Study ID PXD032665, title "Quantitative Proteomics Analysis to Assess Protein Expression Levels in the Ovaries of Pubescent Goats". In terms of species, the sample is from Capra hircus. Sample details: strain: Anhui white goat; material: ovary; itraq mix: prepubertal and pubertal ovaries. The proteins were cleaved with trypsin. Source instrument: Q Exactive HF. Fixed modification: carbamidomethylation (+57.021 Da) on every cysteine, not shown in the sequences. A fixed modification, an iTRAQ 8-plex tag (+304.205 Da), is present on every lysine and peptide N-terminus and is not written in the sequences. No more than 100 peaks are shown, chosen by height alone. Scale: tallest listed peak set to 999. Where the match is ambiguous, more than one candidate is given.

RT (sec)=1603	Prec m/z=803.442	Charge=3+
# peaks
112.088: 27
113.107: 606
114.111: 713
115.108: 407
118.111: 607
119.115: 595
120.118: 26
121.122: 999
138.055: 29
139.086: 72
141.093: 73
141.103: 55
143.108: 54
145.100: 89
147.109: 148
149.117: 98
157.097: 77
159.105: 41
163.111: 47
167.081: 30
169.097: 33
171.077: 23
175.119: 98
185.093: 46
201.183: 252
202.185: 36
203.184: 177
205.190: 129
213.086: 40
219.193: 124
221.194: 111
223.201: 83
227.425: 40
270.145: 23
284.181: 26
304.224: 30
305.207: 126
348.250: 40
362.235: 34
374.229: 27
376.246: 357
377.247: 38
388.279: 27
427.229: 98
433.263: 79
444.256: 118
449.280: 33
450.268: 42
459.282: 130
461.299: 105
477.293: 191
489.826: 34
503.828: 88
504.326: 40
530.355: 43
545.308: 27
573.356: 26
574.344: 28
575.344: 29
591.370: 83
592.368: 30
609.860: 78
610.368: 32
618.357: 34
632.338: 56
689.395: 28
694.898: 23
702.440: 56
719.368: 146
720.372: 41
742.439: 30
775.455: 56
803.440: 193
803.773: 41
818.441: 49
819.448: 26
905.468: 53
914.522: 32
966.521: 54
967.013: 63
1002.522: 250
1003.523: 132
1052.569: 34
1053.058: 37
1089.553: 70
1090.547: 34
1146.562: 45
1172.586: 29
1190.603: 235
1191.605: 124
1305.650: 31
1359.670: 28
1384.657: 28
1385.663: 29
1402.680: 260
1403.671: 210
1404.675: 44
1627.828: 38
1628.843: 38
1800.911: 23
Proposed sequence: ATPKPDTSPSVSSTPATR
P(correct): 0.99
Other possibilities: none close
PTMs: only the fixed ones
Formula: C89[13C]14H174N28[15N]2O35
Theoretical neutral mass: 2407.3168 Da
Bond coverage: 14 of 17
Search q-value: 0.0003
Precursor neutral mass: 2407.304 Da
Peak assignments:
reporter ion 121.122
reporter ion 114.111
reporter ion 118.111
reporter ion 113.107
reporter ion 119.115
reporter ion 115.108
b_1 376.246
y_14 1402.680
y_10 1002.522
y_12 1190.603
b_2 477.293
y_7 719.368
y_10 M+1 1003.523
b_2-H2O 459.282
y_12 M+1 1191.605
y_4 444.256
y_4-NH3 427.229
y_1 175.119
b_4^2 503.828
int SP-CO 157.097
y_11 1089.553
y_6 632.338
int PA-CO 141.103
y_16^2 966.521
y_9 905.468
y_8 818.441
int SP 185.093
y_7 M+1 720.372
a_1 348.250
int PD 213.086
b_4^2 M+1 504.326
b_1 M+1 377.247
int PA 169.097
int PKPD 742.439
int SP-H2O 167.081
y_12-H2O 1172.586
y_14-NH3 1385.663
y_14-H2O 1384.657
b_3 574.344
y_5 545.308
Imm-R-NH3 112.088
reporter ion 120.118
y_8 M+1 819.448
b_8-H2O^2 694.898
int TPA 270.145